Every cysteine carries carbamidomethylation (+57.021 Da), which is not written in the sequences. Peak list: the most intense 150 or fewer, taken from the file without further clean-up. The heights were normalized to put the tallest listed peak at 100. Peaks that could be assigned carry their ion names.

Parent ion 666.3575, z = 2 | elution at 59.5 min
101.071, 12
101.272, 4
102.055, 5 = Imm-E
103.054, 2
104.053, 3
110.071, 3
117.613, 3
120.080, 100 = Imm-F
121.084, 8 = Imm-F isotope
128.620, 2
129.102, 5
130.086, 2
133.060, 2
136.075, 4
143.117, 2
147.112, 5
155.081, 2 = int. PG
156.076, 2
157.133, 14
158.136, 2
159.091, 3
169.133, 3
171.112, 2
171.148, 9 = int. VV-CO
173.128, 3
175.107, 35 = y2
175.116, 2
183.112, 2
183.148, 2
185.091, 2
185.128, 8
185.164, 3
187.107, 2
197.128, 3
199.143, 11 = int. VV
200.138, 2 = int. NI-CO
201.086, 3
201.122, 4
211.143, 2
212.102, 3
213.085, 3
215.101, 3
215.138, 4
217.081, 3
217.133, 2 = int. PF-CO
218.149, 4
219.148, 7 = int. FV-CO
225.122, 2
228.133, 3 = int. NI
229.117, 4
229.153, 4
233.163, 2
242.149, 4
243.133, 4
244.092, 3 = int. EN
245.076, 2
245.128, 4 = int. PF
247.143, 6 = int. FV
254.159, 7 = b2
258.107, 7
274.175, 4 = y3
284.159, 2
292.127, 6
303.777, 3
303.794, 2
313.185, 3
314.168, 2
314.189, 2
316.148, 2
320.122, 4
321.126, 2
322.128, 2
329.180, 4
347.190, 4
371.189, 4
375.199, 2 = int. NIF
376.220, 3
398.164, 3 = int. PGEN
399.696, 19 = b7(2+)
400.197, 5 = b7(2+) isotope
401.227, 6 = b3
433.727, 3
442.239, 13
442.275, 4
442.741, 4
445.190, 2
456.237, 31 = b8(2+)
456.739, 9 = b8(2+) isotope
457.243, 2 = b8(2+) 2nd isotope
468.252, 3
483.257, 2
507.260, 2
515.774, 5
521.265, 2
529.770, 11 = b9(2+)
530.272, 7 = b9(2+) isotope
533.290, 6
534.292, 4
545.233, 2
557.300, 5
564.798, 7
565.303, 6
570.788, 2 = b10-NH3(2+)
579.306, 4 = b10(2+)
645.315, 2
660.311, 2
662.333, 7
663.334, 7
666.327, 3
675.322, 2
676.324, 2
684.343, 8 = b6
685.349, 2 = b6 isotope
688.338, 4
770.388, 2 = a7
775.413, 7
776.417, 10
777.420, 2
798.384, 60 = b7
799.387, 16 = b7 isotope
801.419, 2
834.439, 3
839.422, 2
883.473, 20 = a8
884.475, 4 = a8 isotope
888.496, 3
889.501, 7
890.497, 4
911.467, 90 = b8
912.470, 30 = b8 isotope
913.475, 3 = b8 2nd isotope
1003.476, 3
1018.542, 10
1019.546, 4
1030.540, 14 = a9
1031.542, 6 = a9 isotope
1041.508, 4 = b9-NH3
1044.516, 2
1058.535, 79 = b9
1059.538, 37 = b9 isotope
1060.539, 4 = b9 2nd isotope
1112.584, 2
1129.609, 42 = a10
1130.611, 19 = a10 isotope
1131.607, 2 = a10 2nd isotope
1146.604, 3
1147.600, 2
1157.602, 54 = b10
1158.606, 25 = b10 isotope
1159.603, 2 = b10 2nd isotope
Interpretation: RPFPGENIFVVG
ID confidence: 0.99
Modified residues: none | Elemental formula: C63H94N16O16 | Share of listed intensity explained: 70% | Cleavages seen: 7 of 11 | Source protein: Amine oxidase (LOC116296883, A0A6P8HWT9) | Position in protein: 496-507 | Observed mass: 1330.700 Da | Cleavage: one end was not made by the enzyme

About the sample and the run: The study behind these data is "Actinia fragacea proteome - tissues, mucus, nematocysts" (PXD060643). The sample derives from Actinia fragacea. Recorded for this sample: extract: SDT buffer protein extract, trypsin digest. Proteins were digested with trypsin. Acquired on Q Exactive HF with HCD.